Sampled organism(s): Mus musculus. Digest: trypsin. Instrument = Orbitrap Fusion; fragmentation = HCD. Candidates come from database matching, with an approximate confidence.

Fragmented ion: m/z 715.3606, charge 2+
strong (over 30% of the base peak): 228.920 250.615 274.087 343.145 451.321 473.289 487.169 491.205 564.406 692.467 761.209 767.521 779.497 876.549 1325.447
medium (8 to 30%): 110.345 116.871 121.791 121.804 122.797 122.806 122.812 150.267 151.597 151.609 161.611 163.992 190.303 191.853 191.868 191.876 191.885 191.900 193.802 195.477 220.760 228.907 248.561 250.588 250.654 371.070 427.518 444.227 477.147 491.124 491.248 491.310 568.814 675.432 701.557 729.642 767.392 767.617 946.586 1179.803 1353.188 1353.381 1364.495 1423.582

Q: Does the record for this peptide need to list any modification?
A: Yes, the peptide carries acetylation on the N-terminus, carbamidomethylation on C2, phosphorylation on S4 and a TMTpro tag on K9.

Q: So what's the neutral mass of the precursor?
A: Taking the proton mass 1.00728 off the m/z and then multiplying by 2 gives 1428.707 Da.

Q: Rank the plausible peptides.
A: (+42.01)-AC(+57.02)LS(+79.97)PSQLK(+304.21) (prob. 99%)

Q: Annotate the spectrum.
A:
274.09	b2
451.32	y1
473.29	y6-H3PO4++
564.41	y2
675.43	y3-NH3
692.47	y3
779.50	y4
876.55	y5